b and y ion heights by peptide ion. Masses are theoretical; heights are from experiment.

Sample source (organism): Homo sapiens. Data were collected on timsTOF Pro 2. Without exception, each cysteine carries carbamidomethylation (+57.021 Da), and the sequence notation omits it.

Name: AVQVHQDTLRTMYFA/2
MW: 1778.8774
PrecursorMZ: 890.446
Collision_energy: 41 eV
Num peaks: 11
299.171 100 b3
535.299 42 b5
778.384 45 b7
788.376 53 y6
1002.508 38 y8
1117.535 23 y9
1148.617 61 b10
1245.593 43 y10
1249.665 38 b11
1382.652 48 y11
1609.779 70 y13

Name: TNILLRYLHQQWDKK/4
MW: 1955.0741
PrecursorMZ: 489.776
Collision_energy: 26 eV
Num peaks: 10
275.208 62 y2
329.182 50 b3
416.719 67 y6(2+)
485.249 10 y7(2+)
562.832 100 b9(2+)
626.862 68 b10(2+)
701.373 58 y10(2+)
704.373 64 y5
814.457 92 y12(2+)
969.490 79 y7

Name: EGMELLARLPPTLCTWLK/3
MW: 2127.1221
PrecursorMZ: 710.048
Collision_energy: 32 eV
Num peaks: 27
260.197 62 y2
318.112 65 b3
410.723 76 y6(2+)
447.154 75 b4
450.734 64 b8(2+)
507.276 96 b9(2+)
509.773 82 y8(2+)
547.324 45 y4
555.802 100 b10(2+)
558.299 75 y9(2+)
560.238 31 b5
692.892 52 y11(2+)
707.354 57 y5
711.395 89 b13(2+)
728.411 83 y12(2+)
784.953 47 y13(2+)
791.410 42 b14(2+)
820.439 37 y6
841.495 68 y14(2+)
900.461 34 b8
906.016 69 y15(2+)
921.486 46 y7
971.536 45 y16(2+)
1000.047 17 y17(2+)
1013.545 80 b9
1018.539 57 y8
1115.592 54 y9

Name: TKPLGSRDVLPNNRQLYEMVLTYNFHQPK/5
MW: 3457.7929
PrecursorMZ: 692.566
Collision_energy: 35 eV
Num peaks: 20
244.166 38 y2
372.224 24 y3
385.701 42 y6(2+)
467.233 45 y7(2+)
477.772 75 b9(2+)
509.283 51 y4
517.756 55 y8(2+)
574.298 65 y9(2+)
656.352 100 y5
689.353 57 y11(2+)
740.441 48 b7
770.394 46 y6
933.458 33 y7
977.037 36 b17(2+)
1034.505 31 y8
1041.558 55 b18(2+)
1107.078 30 b19(2+)
1147.589 24 y9
1196.597 43 y19(2+)
1246.658 18 y10

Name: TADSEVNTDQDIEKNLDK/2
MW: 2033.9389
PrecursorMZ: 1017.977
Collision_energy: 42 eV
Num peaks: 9
375.151 45 b4
504.194 62 b5
603.262 100 b6
746.404 40 y6
818.353 56 b8
859.488 54 y7
933.380 30 b9
1102.574 74 y9
1432.691 53 y12